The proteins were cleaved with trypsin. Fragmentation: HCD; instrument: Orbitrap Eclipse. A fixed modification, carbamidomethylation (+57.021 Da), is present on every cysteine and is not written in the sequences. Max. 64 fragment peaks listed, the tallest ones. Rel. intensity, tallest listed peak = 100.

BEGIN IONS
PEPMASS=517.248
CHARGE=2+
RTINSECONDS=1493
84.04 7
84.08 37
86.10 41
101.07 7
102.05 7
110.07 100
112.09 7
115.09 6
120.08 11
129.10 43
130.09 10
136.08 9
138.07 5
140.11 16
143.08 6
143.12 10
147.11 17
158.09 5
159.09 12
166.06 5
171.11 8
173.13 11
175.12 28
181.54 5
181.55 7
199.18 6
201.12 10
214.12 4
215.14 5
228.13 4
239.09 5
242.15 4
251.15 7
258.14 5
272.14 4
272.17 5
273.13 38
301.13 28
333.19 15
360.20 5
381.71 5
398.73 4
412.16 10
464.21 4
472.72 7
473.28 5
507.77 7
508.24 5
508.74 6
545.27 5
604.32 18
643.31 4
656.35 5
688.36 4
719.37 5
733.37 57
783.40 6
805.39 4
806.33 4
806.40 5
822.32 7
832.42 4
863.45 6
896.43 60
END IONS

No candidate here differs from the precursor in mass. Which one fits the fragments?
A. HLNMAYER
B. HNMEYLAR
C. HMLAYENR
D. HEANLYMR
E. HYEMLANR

Final answer: E, HYEMLANR. How many b and y ions does each candidate match? 3 for A, 2 for B, 2 for C, 2 for D and 7 for E.

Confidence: 0.99
Matched peaks:
  175.12 y1
  360.20 y3
  473.28 y4
  604.32 y5
  733.37 y6
  896.43 y7
  301.13 b2
  158.09 y1-17
  272.14 y2-17
  412.16 b3-18
  273.13 a2
  508.24 precursor-18^2+
  84.04 imm(E-18)
  86.10 imm(L/I)
  102.05 imm(E)
  110.07 imm(H)
  112.09 imm(R-17)
  136.08 imm(Y)
  508.74 precursor-18^2+ isotope